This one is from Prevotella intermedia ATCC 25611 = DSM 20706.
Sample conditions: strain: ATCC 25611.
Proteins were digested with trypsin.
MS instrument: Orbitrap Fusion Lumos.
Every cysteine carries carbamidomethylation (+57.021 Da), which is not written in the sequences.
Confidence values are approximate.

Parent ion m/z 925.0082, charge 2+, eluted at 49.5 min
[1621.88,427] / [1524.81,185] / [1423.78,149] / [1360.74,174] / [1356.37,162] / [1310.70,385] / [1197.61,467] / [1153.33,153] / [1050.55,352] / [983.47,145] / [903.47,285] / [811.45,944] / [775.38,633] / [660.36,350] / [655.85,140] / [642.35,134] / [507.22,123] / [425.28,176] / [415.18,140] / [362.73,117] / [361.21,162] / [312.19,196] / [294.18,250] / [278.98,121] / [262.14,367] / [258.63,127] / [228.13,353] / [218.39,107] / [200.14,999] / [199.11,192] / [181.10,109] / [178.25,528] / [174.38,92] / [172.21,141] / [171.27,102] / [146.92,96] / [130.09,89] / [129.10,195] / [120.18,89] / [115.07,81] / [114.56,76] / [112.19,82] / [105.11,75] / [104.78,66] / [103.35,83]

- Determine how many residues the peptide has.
  16 residues.

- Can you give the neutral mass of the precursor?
  A neutral mass of 1848.002 Da follows from (m/z − 1.00728) × 2.

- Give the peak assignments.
  262.14 (y2 +DK), 361.21 (y3 +V), 660.36 (y6 +GEL), 775.38 (y7 +N[+0.9840]), 903.47 (y8 +K), 1050.55 (y9 +F), 1197.61 (y10 +F), 1310.70 (y11 +L), 655.85 (y11++), 1423.78 (y12 +I), 1621.88 (y14 +PT), 811.45 (y14++), 228.13 (b2 +NI), 129.10 (y1-H2O), 130.09 (y1-NH3), 642.35 (y6-H2O), 200.14 (a2), 181.10 (internal PT-H2O), 199.11 (internal PT), 294.18 (internal IPT-H2O), 312.19 (internal IPT), 415.18 (internal N[+0.9840]GEL), 425.28 (internal IPTI)

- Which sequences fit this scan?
  1. NIPTILFFKN[+0.9840]GELVDK: 0.99

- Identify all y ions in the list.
  y2, y3, y6, y7, y8, y9, y10, y11, y12 and y14.

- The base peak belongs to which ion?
  The signal at m/z 200.14 corresponds to a2, namely the first 2 residues (NI), charge 1+, minus CO.

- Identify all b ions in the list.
  b2.